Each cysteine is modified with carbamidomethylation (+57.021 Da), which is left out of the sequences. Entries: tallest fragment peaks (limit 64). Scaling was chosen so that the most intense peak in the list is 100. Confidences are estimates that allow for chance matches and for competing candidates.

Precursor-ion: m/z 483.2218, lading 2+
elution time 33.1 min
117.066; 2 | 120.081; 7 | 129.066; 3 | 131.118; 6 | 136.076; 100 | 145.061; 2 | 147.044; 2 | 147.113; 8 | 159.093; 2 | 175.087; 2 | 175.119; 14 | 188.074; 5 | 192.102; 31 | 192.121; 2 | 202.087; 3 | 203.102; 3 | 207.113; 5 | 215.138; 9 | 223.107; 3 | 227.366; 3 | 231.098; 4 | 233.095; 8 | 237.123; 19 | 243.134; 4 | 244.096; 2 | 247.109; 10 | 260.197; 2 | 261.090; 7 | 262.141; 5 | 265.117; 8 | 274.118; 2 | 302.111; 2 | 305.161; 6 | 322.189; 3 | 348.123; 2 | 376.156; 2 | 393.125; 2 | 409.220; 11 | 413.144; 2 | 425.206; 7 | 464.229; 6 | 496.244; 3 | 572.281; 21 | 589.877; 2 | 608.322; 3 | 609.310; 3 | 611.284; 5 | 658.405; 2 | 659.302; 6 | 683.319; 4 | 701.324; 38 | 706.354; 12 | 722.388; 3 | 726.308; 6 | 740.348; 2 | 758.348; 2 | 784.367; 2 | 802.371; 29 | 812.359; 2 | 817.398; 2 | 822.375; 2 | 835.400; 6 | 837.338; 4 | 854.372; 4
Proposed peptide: YTEYSFR
How sure: very strong, 99%
Calculated monoisotopic mass: 964.4290 Da | Error: +0.0 ppm | Share of listed intensity explained: 57% | Protein: Neogenin (NEO1, Q92859) | Location: 602-608 | Protein's organism: Homo sapiens | Precursor neutral mass: 964.429 Da | Order not fixed by the main ion series: none
Peak labels:
117.066; 2 unknown | 120.081; 7 imm(F) | 129.066; 3 unknown | 131.118; 6 unknown | 136.076; 100 imm(Y) | 145.061; 2 unknown | 147.044; 2 unknown | 147.113; 8 unknown | 159.093; 2 unknown | 175.087; 2 unknown | 175.119; 14 y1 | 188.074; 5 unknown | 192.102; 31 unknown | 192.121; 2 unknown | 202.087; 3 unknown | 203.102; 3 int. TE-CO | 207.113; 5 unknown | 215.138; 9 unknown | 223.107; 3 unknown | 227.366; 3 unknown | 231.098; 4 int. TE | 233.095; 8 unknown | 237.123; 19 a2 | 243.134; 4 unknown | 244.096; 2 unknown | 247.109; 10 b2-H2O | 260.197; 2 unknown | 261.090; 7 unknown | 262.141; 5 unknown | 265.117; 8 b2 | 274.118; 2 unknown | 302.111; 2 unknown | 305.161; 6 y2-NH3 | 322.189; 3 y2 | 348.123; 2 unknown | 376.156; 2 unknown | 393.125; 2 unknown | 409.220; 11 y3 | 413.144; 2 unknown | 425.206; 7 unknown | 464.229; 6 unknown | 496.244; 3 unknown | 572.281; 21 y4 | 589.877; 2 unknown | 608.322; 3 unknown | 609.310; 3 unknown | 611.284; 5 unknown | 658.405; 2 unknown | 659.302; 6 unknown | 683.319; 4 y5-H2O | 701.324; 38 y5 | 706.354; 12 unknown | 722.388; 3 unknown | 726.308; 6 unknown | 740.348; 2 unknown | 758.348; 2 unknown | 784.367; 2 y6-H2O | 802.371; 29 y6 | 812.359; 2 unknown | 817.398; 2 unknown | 822.375; 2 unknown | 835.400; 6 unknown | 837.338; 4 unknown | 854.372; 4 unknown

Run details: This sample is of Homo sapiens origin. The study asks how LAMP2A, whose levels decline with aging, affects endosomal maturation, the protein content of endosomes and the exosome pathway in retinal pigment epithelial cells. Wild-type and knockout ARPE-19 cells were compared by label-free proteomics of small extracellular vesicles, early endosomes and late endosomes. The sample: strain: ARPE-19; material: late endosomes; genotype: wild type. Enzyme: trypsin. Mass spectrometer: Q Exactive HF.